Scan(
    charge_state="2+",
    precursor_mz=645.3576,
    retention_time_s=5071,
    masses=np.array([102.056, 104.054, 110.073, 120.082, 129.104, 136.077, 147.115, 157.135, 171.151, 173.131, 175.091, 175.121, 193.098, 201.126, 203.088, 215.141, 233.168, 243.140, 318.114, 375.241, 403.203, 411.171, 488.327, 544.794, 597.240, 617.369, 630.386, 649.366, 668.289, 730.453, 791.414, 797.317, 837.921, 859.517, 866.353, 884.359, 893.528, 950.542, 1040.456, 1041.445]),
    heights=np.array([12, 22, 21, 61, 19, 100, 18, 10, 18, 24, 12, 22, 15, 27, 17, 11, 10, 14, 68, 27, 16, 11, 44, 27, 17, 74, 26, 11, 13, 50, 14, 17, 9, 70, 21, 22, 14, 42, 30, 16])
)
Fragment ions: 147.115 is y1, 649.366 is y7, 859.517 is y9, 203.088 is b2, 318.114 is b3, 129.104 is y1-H2O, 201.126 is y2-NH3, 175.091 is a2, 104.054 is imm M, 120.082 is imm F
Ranking:
  MADIPLGFGVAAK [0.70]
Neutral mass: 1288.701 Da

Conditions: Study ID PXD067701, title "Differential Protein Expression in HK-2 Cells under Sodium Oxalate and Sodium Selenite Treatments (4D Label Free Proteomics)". This one is from Homo sapiens. The sample: strain: HK-2; material: cells. The peptides come from proteins digested with trypsin. Run on Q Exactive, fragmented with HCD.